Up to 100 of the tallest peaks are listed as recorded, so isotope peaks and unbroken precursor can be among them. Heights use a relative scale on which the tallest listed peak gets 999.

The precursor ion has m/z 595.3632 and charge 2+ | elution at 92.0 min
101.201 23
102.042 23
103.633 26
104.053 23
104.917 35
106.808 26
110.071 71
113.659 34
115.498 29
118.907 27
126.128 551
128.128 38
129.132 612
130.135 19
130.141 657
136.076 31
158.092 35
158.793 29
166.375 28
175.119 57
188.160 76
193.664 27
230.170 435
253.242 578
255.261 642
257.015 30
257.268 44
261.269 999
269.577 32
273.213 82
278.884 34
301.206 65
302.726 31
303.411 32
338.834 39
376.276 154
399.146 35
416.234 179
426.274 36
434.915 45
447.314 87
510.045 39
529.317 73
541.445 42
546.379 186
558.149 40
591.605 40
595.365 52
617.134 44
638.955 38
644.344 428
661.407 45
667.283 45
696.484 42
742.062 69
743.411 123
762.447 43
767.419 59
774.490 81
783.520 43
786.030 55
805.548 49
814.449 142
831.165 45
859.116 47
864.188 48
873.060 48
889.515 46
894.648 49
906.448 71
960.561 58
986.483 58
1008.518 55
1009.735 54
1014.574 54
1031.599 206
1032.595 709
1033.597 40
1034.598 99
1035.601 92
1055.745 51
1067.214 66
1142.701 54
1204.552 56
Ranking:
  [TMT6plex]-ADLDVAK[TMT6plex], probability 99%
Error: -0.1 ppm | Neutral mass: 1188.712 Da | Stretches of unproven order: none
Peaks accounted for: reporter at 126.128; reporter at 128.128; reporter at 129.132; reporter at 130.135; reporter at 130.141; tag ion at 230.170; a1 at 273.213; b1 at 301.206; y1 at 376.276; b2 at 416.234; y2 at 447.314; b3 at 529.317; y3 at 546.379; p++ at 595.365; b4 at 644.344; y4 at 661.407; b5 at 743.411; y5 at 774.490; b6 at 814.449; y6 at 889.515

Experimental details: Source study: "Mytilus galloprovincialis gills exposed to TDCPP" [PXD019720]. Organism: Mytilus galloprovincialis. Sample conditions: run type: fraction series; material: gills; mixed conditions: control, solvent control (acetone) and TDCPP 10 µg/L at 7 and 28 days; extract: high pH reversed-phase peptide fraction; fraction: fraction 3. Proteolysis: trypsin. Measured on LTQ Orbitrap Elite.